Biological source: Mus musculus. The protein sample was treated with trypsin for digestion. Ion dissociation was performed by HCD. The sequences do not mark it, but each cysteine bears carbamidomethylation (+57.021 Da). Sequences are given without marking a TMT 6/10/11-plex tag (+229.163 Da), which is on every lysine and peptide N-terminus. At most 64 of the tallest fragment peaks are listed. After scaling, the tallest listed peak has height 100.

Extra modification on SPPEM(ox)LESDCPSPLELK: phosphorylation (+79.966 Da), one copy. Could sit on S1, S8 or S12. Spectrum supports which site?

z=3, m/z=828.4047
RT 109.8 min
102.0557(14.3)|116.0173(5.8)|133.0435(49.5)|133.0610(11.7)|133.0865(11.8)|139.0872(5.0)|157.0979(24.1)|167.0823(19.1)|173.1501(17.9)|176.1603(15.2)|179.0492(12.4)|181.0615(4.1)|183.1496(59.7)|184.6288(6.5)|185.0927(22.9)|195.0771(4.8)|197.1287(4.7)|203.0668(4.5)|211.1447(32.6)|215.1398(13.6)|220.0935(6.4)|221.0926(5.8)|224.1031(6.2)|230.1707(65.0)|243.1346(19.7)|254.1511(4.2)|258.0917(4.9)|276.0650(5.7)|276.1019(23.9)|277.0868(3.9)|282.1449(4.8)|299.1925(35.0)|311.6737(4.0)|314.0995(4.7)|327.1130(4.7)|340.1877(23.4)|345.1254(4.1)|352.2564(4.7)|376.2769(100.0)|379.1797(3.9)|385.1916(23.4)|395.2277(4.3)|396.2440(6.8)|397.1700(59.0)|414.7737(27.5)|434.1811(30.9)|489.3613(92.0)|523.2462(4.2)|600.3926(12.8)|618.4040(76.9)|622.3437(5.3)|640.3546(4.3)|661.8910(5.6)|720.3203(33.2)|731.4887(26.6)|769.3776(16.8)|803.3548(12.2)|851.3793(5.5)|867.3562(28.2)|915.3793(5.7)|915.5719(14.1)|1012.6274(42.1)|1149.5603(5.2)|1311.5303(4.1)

Checked against b1 at 397.1700, b4 at 720.3203 and b5 at 867.3562: S1 fits, no fit for S8. The ions b1 at 397.1700, b4 at 720.3203 and y7 at 1012.6274 fit S1 and not S12. The site is S1, that is, S(ph)PPEM(ox)LESDCPSPLELK.

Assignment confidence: 0.99
Assigned peaks: [(376.2769, "y1"), (489.3613, "y2"), (618.4040, "y3"), (731.4887, "y4"), (414.7737, "y5^2+"), (915.5719, "y6"), (1012.6274, "y7"), (397.1700, "b1"), (720.3203, "b4"), (867.3562, "b5"), (1311.5303, "b9"), (600.3926, "y3-H2O"), (396.2440, "b2-H3PO4"), (622.3437, "b4-H3PO4"), (769.3776, "b5-H3PO4"), (803.3548, "b5-CH4SO"), (157.0979, "internal PS-CO"), (167.0823, "internal PS-H2O"), (183.1496, "internal PL-CO"), (185.0927, "internal PS"), (203.0668, "internal SD"), (211.1447, "internal PL"), (215.1398, "internal LE-CO"), (243.1346, "internal LE"), (258.0917, "internal CP"), (276.0650, "internal DC"), (277.0868, "internal EM(ox)"), (282.1449, "internal PSP"), (327.1130, "internal CPS-H2O"), (340.1877, "internal PLE"), (345.1254, "internal CPS"), (395.2277, "internal PSPL"), (102.0557, "imm E"), (133.0435, "imm C(cam)"), (230.1707, "intact tag")]